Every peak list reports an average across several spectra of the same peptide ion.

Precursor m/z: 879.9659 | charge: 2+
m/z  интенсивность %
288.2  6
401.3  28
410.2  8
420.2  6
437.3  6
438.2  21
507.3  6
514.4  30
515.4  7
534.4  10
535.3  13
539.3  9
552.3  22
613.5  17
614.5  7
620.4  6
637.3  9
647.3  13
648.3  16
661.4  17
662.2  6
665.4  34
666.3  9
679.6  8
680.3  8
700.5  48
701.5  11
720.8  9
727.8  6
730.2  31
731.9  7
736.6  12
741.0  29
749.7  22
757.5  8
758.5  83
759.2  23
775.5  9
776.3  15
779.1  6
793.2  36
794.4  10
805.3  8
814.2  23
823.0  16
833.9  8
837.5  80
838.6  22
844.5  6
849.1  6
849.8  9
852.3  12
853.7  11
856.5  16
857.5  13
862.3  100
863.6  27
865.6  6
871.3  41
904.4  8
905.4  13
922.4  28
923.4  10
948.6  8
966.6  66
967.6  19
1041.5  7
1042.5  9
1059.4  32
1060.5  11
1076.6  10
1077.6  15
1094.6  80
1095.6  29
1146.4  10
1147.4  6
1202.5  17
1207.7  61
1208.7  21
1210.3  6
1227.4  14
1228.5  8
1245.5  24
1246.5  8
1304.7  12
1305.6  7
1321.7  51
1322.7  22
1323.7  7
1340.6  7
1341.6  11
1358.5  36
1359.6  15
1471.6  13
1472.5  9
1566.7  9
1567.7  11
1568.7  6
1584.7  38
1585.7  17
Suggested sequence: GGEGHNLQEHSVILIR
How sure: very high
Close rivals: none found
Backbone bonds with an ion: 14 of 15
Protein match: Small ribosomal subunit protein uS12 (rpsL, P0A7S3)
Residues the ladder does not order: none
Annotation:
y_13^2	758.5
y_9	1094.6
y_7	837.5
y_8	966.6
y_10	1207.7
y_11	1321.7
y_6	700.5
precursor-18^2	871.3
b_15	1584.7
b_13	1358.5
b_8 or b_15^2	793.2
b_7	665.4
b_10	1059.4
y_12^2	730.2
y_4	514.4
y_9 isotope	1095.6
y_3	401.3
b_9	922.4
b_12	1245.5
y_11 isotope	1322.7
b_6	552.3
y_7 isotope	838.6
y_10 isotope	1208.7
b_5	438.2
y_8 isotope	967.6
b_15 isotope	1585.7
y_5	613.5
y_11^2	661.4
y_14^2	823.0
b_7-17	648.3
b_8-17	776.3
b_13 isotope	1359.6
y_9-17	1077.6
b_14	1471.6
b_9-17	905.4
b_7-18	647.3
y_11-17	1304.7
y_6 isotope	701.5
b_13-17	1341.6
b_15-17	1567.7
b_10 isotope	1060.5
b_9 isotope	923.4
y_9-18	1076.6
b_11	1146.4
b_14 isotope	1472.5
b_7 isotope	666.3
b_10-17	1042.5
a_7	637.3
b_15-18	1566.7
b_12 isotope	1246.5
a_5	410.2
b_9-18	904.4
b_13-18	1340.6
y_11-17 isotope	1305.6
y_5 isotope	614.5
b_10-18	1041.5
y_4 isotope	515.4
b_11 isotope	1147.4
b_15-17 isotope	1568.7
y_2	288.2
b_5-18	420.2

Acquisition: Organism: Escherichia coli. Spectra were acquired by CID fragmentation. The fragment scans are low resolution (about ±0.5 m/z).